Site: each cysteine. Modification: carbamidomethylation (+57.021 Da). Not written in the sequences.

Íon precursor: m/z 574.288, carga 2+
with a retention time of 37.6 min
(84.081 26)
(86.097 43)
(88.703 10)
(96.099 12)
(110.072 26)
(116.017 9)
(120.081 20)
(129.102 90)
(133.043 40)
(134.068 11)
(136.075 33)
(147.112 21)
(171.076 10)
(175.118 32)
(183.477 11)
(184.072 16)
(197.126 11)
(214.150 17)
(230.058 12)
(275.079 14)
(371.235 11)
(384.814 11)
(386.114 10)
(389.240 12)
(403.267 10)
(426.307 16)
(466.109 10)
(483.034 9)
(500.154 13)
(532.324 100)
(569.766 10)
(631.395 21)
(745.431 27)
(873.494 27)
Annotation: imm. L/I at 86.097, imm. F at 120.081, a1 at 133.043, y1 at 175.118, internal VP at 197.126, b2 at 275.079, b3-NH3 at 386.114, b4-NH3 at 500.154, y4 at 532.324, y5 at 631.395, y6 at 745.431, y7 at 873.494
Peptide candidates:
  CNQNVPLFR [99%]
Modifications: only the fixed ones
Elemental formula: C49H78N16O14S
Theoretical neutral mass: 1146.5604 Da
Explained intensity: 48%
Cleavages seen: 5 of 8
Source protein: Peptidase M3A/M3B catalytic domain-containing protein (ASPBRDRAFT_54188, A0A1L9UL03)
Species: Aspergillus brasiliensis
Observed mass: 1146.561 Da

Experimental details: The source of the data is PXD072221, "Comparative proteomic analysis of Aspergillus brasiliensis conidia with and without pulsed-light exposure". Sampled organism(s): Aspergillus brasiliensis CBS 101740. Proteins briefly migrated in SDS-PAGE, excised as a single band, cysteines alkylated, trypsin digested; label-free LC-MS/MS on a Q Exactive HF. Conditions of this sample: strain: CBS 101740; material: conidia; treatment: pulsed light; dose: 1.24 J/cm2. enzyme=trypsin. Run on Q Exactive HF.